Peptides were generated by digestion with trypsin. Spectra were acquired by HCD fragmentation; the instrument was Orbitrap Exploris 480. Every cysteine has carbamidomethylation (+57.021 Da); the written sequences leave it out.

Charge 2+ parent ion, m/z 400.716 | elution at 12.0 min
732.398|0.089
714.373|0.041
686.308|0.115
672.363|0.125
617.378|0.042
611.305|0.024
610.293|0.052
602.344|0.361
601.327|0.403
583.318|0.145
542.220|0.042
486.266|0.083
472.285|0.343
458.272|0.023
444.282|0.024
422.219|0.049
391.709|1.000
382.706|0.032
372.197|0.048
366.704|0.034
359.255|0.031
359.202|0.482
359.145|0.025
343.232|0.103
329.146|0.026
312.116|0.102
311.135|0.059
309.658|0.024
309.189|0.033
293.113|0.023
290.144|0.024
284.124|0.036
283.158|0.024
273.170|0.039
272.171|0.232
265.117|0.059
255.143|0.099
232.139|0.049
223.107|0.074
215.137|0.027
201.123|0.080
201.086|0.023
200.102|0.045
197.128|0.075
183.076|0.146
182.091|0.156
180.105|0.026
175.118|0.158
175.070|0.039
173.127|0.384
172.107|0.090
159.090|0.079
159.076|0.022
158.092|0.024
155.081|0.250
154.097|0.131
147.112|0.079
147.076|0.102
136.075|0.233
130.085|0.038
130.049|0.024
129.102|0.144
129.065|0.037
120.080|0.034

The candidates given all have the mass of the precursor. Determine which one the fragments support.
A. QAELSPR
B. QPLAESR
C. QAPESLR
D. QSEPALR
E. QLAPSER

A
Matches (b and y ions) = 8 for A, 2 for B, 4 for C, 2 for D and 2 for E.

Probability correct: 99%
Assignments:
158.092 → y1-NH3
172.107 → a2
173.127 → int LS-CO
175.118 → y1
182.091 → b2-H2O
183.076 → b2-NH3
200.102 → b2
201.086 → int AE
201.123 → int LS
255.143 → y2-NH3
272.171 → y2
311.135 → b3-H2O
312.116 → b3-NH3
329.146 → b3
359.202 → y3
391.709 → prec-H2O^2+
472.285 → y4
583.318 → y5-H2O
601.327 → y5
672.363 → y6